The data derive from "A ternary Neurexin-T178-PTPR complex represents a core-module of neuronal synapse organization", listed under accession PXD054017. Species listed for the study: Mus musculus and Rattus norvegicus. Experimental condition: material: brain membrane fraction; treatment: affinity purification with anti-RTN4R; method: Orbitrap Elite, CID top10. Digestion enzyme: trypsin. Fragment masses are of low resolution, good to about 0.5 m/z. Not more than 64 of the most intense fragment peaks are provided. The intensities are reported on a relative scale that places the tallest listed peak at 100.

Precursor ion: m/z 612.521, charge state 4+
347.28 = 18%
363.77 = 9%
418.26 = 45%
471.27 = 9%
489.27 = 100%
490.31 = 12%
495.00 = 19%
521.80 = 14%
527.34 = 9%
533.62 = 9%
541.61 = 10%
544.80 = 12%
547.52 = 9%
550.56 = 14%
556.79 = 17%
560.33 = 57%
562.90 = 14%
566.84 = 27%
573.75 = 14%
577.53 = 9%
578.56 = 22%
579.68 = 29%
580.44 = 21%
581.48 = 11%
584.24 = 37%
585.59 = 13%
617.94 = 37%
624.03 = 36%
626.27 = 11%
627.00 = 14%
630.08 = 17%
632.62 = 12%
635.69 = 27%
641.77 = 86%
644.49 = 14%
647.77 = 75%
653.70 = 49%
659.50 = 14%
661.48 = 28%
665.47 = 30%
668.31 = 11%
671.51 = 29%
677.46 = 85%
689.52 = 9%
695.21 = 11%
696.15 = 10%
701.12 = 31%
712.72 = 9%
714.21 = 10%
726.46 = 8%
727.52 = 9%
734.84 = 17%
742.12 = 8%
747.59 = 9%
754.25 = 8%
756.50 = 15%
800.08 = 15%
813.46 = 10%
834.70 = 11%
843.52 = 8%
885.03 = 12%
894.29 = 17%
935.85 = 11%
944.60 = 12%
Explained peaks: 347.28 -> y3, 418.26 -> y4, 471.27 -> y5-H2O, 489.27 -> y5, 490.31 -> y5 iso1, 560.33 -> y6, 617.94 -> b12-H2O++, 627.00 -> b12++, 653.70 -> b20+++, 661.48 -> y7, 677.46 -> b13++, 701.12 -> b22+++, 712.72 -> b14++, 714.21 -> b7, 756.50 -> b15++, 800.08 -> b16++, 843.52 -> b17++, 944.60 -> b19++
First choice: [Formyl]-HSDSGSDSKHDATASSSTTAAATAR
Posterior probability: 55%
Other possibilities: HS[Formyl]DSGSDSKHDATASSSTTAAATAR (confidence 5%); HSDS[Formyl]GSDSKHDATASSSTTAAATAR (confidence 5%); HSDSGS[Formyl]DSKHDATASSSTTAAATAR (confidence 5%)
Measured neutral mass: 2446.055 Da